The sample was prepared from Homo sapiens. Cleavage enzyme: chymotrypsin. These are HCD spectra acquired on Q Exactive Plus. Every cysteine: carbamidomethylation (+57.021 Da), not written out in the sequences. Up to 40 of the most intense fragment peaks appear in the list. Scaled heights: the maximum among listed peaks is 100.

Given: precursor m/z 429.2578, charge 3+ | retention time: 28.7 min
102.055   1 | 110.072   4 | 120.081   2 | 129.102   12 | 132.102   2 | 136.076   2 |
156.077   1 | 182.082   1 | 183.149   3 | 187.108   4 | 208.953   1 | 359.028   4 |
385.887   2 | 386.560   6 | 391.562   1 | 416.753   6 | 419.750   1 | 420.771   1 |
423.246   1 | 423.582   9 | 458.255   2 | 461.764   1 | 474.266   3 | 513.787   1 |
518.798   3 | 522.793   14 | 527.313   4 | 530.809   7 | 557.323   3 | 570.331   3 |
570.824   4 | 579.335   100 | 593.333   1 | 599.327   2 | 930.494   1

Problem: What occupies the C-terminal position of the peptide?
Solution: L/I (leucine or isoleucine).

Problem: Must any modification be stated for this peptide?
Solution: No modifications to list.

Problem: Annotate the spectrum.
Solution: 132.102: y1 +L; 416.753: y7²⁺; 474.266: y8²⁺ +D; 530.809: y9²⁺ +I; 579.335: y10²⁺ +P; 386.560: y10³⁺; 527.313: b9²⁺; 930.494: y8-NH3; 570.331: y10-H2O²⁺; 570.824: y10-NH3²⁺; 518.798: b9-NH3²⁺; 423.582: parent-NH3³⁺

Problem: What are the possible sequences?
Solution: KPIDRVTRSTL
P(correct): 99%